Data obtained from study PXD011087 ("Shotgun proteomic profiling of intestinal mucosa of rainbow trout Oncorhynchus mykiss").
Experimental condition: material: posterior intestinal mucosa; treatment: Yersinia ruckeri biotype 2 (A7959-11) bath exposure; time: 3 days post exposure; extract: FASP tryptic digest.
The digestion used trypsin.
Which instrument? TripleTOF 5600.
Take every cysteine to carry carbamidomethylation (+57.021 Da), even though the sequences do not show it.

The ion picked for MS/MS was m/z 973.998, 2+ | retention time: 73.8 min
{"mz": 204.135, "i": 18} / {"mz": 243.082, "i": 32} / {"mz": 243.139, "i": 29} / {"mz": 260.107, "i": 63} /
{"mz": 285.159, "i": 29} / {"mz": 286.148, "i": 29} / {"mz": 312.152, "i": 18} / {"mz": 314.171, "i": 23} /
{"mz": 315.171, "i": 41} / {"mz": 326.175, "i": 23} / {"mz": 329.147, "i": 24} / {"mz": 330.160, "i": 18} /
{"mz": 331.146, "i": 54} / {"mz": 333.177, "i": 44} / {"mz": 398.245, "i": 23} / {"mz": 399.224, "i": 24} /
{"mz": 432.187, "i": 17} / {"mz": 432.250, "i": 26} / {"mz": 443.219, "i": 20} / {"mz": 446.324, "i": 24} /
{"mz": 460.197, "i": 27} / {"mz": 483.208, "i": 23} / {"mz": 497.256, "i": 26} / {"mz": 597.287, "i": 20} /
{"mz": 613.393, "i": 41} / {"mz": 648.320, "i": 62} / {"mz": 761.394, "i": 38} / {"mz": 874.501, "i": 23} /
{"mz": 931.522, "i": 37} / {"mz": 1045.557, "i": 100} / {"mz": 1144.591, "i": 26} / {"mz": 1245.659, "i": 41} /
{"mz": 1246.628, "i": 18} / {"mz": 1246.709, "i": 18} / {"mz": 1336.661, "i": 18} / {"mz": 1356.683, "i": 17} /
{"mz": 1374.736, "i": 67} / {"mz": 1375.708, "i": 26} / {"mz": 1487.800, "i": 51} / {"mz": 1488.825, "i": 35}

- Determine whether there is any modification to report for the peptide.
  No modifications to list.

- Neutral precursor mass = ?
  1945.981 Da [(m/z − 1.00728) × 2].

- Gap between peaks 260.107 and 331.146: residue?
  A difference of 71.039 is observed; it matches alanine (A), residue mass 71.037.

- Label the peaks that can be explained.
  204.135 = y2 | 333.177 = y3 | 432.250 = y4 | 648.320 = y6 | 761.394 = y7 | 874.501 = y8 | 931.522 = y9 | 1045.557 = y10 | 1245.659 = y12 | 1374.736 = y13 | 1487.800 = y14 | 260.107 = b2 | 331.146 = b3 | 315.171 = y3-H2O | 1356.683 = y13-H2O | 243.082 = b2-NH3 | 285.159 = int NGL | 314.171 = int AEL | 329.147 = int QAE | 443.219 = int AELE

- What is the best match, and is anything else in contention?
  MQAELETVNGLLSEVEGK
Estimated probability: 0.90

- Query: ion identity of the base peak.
  The signal at m/z 1045.557 is annotated y10: the last 10 residues (NGLLSEVEGK), charge 1+.

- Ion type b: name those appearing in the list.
  b2 and b3.